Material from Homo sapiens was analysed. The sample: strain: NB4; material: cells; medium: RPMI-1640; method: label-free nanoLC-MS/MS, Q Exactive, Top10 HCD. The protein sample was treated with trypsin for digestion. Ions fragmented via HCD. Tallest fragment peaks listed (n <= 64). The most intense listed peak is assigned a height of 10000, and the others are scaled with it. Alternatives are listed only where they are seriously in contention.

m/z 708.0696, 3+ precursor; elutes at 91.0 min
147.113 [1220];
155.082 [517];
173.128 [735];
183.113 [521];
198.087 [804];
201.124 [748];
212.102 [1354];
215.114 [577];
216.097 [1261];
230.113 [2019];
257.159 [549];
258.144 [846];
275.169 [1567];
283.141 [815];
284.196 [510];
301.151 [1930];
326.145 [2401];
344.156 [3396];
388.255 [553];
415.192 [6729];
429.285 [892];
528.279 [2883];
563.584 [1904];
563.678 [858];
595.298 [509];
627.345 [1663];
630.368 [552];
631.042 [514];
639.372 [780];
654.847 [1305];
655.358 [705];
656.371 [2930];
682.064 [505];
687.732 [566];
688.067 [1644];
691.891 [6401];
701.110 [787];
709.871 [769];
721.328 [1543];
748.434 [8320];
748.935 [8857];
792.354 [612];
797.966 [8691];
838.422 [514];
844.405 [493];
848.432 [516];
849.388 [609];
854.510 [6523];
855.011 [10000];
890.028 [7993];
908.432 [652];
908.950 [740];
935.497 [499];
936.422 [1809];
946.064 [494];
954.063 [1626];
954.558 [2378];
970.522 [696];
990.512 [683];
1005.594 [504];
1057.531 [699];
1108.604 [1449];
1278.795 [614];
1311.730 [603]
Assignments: 147.113: y1 +K, 275.169: y2 +Q, 388.255: y3 +I, 1311.730: y11, 656.371: y11 2+, 691.891: y12 2+ +A, 748.434: y13 2+ +L, 797.966: y14 2+ +V, 854.510: y15 2+ +L, 890.028: y16 2+ +A, 954.063: y17 2+ +Q, 216.097: b2 +[Carbamyl]-AT, 344.156: b3 +Q, 415.192: b4 +A, 528.279: b5 +L, 627.345: b6 +V, 257.159: y2-H2O, 258.144: y2-NH3, 198.087: b2-H2O, 326.145: b3-H2O, 212.102: int TQ-H2O, 230.113: int TQ, 283.141: int TQA-H2O, 284.196: int ALV, 301.151: int TQA, 748.935: y13 2+ isotope, 855.011: y15 2+ isotope, 954.558: y17 2+ isotope
Putative IDs:
1. [Carbamyl]-ATQALVLAPTRELAQQIQK 0.99
Chemical formula: C92H160N28O29
Calculated monoisotopic mass: 2121.1906 Da
Share of listed intensity explained: 77%
Protein: Eukaryotic initiation factor 4A-I (EIF4A1, P60842)
Measured neutral mass: 2121.187 Da